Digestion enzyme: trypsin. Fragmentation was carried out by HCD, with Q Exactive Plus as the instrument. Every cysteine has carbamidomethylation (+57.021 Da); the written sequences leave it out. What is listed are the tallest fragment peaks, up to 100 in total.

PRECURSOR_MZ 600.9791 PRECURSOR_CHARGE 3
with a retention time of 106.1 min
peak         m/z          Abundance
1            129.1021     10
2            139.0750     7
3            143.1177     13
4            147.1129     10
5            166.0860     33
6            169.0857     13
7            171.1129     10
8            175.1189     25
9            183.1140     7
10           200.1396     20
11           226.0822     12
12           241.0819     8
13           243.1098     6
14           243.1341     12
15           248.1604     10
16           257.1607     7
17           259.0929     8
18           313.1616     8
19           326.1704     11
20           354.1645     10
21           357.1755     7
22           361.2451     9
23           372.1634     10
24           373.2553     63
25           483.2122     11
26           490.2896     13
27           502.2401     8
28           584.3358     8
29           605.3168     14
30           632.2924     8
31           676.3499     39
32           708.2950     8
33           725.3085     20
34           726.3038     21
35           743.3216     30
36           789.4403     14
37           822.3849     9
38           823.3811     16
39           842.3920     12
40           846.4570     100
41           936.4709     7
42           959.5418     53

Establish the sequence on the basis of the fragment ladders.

Since the precursor at m/z 600.9791 has charge 3+, its neutral mass is 1799.915 Da.

The y series goes from the C-terminus, and its starting value is water plus a proton (19.018):
y1 147.1129: +128.0951 = K
y2 248.1604: +101.0475 = T
y3 361.2451: +113.0847 = L/I
y4 490.2896: +129.0445 = E
y5 605.3168: +115.0272 = D
y6 676.3499: +71.0331 = A
y7 789.4403: +113.0904 = L/I
y8 846.4570: +57.0167 = G
y9 959.5418: +113.0848 = L/I
From the end of the y ladder to the whole peptide (MH+): 841.38 = a stretch that the mass alone does not identify

For the b series, read from the N-terminus and start from a proton (1.007):
b2 259.0929: +258.0856 = a gap consistent with E + E
b 743.3216: +484.2287 = a stretch that the mass alone does not identify
b 842.3920: +99.0704 = V

What the steps support is [gap 258.0856][gap 484.2287]VLGLADELTK; they leave the rest open. L stands for leucine or isoleucine, which have the same mass.

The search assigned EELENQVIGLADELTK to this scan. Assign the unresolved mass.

258.0856 Da is EE, whose residues add up to 258.085.
484.2287 Da is LENQ, whose residues add up to 484.228.
Peptide mass: 1799.915 Da (calculated).

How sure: almost certain
Labelled peaks: 129.1021 [y1-H2O], 143.1177 [int(IG-CO)], 147.1129 [y1], 171.1129 [int(IG)], 241.0819 [b2-H2O], 243.1098 [int(NQ)], 243.1341 [int(EL)], 248.1604 [y2], 259.0929 [b2], 354.1645 [b3-H2O], 357.1755 [int(LEN)], 361.2451 [y3], 483.2122 [b4-H2O], 490.2896 [y4], 605.3168 [y5], 676.3499 [y6], 725.3085 [b6-H2O], 743.3216 [b6], 789.4403 [y7], 842.3920 [b7], 846.4570 [y8], 959.5418 [y9]